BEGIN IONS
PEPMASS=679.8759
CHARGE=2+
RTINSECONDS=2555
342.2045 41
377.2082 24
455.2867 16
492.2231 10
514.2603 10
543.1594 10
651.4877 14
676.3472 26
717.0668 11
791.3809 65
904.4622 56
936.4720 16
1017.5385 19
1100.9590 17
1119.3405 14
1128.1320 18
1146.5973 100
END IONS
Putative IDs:
1. IVELIDALDAMR: 0.99
Molecular formula: C59H103N15O19S
Theoretical neutral mass: 1357.7275 Da
Precursor error: +7.1 ppm
Share of listed intensity explained: 71%
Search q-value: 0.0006
Neutral mass: 1357.737 Da
Order not fixed by the main ion series: I1-V2, A7-L8, D9-R12
Peaks accounted for: {"342.20": "b3", "455.29": "b4", "492.22": "y4", "676.35": "y6", "791.38": "y7", "904.46": "y8", "1017.54": "y9", "1146.60": "y10"}

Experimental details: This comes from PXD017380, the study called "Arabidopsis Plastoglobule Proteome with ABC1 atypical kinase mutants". Species of origin: Arabidopsis thaliana. Sample details: strain: Col-0; time: 2.5 weeks growth; medium: soil, 16 hour photoperiod. Digestion protease: trypsin. MS/MS acquired on Q Exactive.